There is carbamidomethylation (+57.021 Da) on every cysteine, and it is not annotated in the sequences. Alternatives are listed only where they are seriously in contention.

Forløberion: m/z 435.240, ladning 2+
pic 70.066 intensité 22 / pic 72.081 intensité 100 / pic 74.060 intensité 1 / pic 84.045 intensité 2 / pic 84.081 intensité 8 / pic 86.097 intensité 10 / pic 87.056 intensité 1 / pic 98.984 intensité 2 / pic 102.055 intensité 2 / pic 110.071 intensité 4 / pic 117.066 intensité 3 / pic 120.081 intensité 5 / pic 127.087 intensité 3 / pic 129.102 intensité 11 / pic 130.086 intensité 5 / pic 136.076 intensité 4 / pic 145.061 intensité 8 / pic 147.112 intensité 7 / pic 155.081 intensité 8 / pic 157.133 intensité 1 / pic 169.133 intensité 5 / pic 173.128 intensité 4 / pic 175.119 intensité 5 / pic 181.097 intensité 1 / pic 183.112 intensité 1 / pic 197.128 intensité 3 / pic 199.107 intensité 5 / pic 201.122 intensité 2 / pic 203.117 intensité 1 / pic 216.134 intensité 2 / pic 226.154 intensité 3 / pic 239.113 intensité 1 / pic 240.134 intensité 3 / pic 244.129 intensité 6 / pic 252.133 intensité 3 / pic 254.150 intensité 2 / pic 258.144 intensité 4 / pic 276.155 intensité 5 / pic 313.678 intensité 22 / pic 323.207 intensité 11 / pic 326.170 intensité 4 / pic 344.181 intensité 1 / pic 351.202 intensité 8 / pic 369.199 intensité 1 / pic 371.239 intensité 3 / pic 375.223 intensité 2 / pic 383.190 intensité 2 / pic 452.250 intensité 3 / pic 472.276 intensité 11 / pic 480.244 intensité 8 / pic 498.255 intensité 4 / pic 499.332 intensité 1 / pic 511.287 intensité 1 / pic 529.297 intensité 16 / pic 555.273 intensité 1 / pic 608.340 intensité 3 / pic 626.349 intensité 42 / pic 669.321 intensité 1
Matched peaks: 70.066 = P immonium, 72.081 = V immonium, 84.045 = E-H2O immonium, 84.081 = K-NH3 immonium, 102.055 = E immonium, 117.066 = a2, 127.087 = int PG-CO, 129.102 = y1-H2O, 130.086 = y1-NH3, 145.061 = b2, 147.112 = y1, 155.081 = int PG, 169.133 = int VP-CO, 197.128 = int VP, 216.134 = a3, 244.129 = b3, 252.133 = int PGP, 254.150 = int GVP, 258.144 = y2-H2O, 276.155 = y2, 313.678 = y6²⁺, 326.170 = int PVE, 351.202 = int VPGP, 375.223 = y3, 383.190 = int GPVE, 472.276 = y4, 480.244 = int PGPVE, 511.287 = y5-H2O, 529.297 = y5, 608.340 = y6-H2O, 626.349 = y6
Best match: SGVPGPVEK
ID confidence: almost certain, 99%
Modifications: none
Elemental formula: C38H64N10O13
Calculated mass: 868.4654 Da
Explained intensity: 80%
Bonds covered: 7 of 8
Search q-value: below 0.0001
Measured neutral mass: 868.465 Da
Stretches of unproven order: S1-G2

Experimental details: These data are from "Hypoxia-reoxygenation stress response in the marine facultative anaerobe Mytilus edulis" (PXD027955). Species sampled: Mytilus edulis. The sample: material: digestive gland mitochondria; extract: phosphoprotein enrichment; treatment: normoxic control. Proteins were cut into peptides with trypsin. The instrument in this experiment was Q Exactive.